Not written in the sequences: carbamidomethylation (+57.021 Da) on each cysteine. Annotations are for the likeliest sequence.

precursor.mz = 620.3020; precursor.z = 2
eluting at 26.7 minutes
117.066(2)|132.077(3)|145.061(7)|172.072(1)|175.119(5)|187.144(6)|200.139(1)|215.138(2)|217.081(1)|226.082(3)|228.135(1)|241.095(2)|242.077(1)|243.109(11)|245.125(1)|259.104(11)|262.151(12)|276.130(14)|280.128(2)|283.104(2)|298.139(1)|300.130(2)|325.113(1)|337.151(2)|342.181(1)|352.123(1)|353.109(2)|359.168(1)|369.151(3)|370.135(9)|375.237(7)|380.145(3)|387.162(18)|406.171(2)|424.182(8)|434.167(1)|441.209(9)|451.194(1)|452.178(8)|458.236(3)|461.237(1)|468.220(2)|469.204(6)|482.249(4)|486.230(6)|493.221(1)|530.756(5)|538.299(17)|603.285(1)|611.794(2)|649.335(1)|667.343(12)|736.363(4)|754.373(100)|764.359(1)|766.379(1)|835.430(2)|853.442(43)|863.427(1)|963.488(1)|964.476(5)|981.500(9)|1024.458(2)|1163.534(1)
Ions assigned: 175.119 = y1, 262.151 = y2, 375.237 = y3, 538.299 = y4, 667.343 = y5, 754.373 = y6, 853.442 = y7, 981.500 = y8, 145.061 = b2, 259.104 = b3, 387.162 = b4, 486.230 = b5, 245.125 = y2-NH3, 649.335 = y5-H2O, 736.363 = y6-H2O, 835.430 = y7-H2O, 963.488 = y8-H2O, 964.476 = y8-NH3, 482.249 = y8-H2O 2+, 241.095 = b3-H2O, 242.077 = b3-NH3, 369.151 = b4-H2O, 370.135 = b4-NH3, 468.220 = b5-H2O, 469.204 = b5-NH3, 117.066 = a2, 359.168 = a4, 458.236 = a5, 611.794 = precursor-NH3 2+, 172.072 = GN internal, 200.139 = QV-CO internal, 217.081 = SE internal, 228.135 = QV internal, 243.109 = NQ internal, 300.130 = GNQ internal, 380.145 = SEY internal
Sequence: SGNQVSEYISR
Reliability: 99%
Could also be: nothing close
Modified residues: none | Error: +0.3 ppm | Intensity explained: 79% | Bond coverage: 9 of 10 | Order not fixed by the main ion series: S1-G2

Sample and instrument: The fragments were produced by HCD. No biological sample was used; the peptides were synthesised.